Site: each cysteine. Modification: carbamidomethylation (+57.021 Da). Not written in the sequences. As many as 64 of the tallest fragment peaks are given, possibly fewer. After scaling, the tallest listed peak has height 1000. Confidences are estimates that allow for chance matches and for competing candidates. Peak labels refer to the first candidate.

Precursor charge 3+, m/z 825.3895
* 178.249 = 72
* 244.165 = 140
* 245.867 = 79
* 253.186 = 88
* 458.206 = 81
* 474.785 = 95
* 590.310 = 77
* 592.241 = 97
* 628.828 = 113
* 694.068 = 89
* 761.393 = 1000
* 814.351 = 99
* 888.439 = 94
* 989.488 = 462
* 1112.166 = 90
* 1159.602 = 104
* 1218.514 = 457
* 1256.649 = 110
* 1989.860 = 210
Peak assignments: 244.17 [y2 +PK]; 888.44 [y8]; 989.49 [y9 +T]; 1159.60 [y11 +GI]; 1256.65 [y12 +P]; 628.83 [y12 2+]; 814.35 [b8]; 458.21 [b9 2+ +T]; 1218.51 [b12 +TSD]
Peptide call: KPAEN[Deamidated]GTDTTSDPGITNNVDTTPK, leaning
Observed mass: 2473.147 Da

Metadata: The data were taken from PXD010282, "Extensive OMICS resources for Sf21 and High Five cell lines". Species listed for the study: Spodoptera frugiperda and Trichoplusia ni. Sample conditions: strain: High Five; material: cells; extract: tryptic peptides, high pH reversed-phase prefractionated; method: MaxQuant Andromeda peak list, HCD FTMS. The proteins were cleaved with trypsin. Where isotope peaks gave a fragment's charge, it was converted to its singly charged m/z.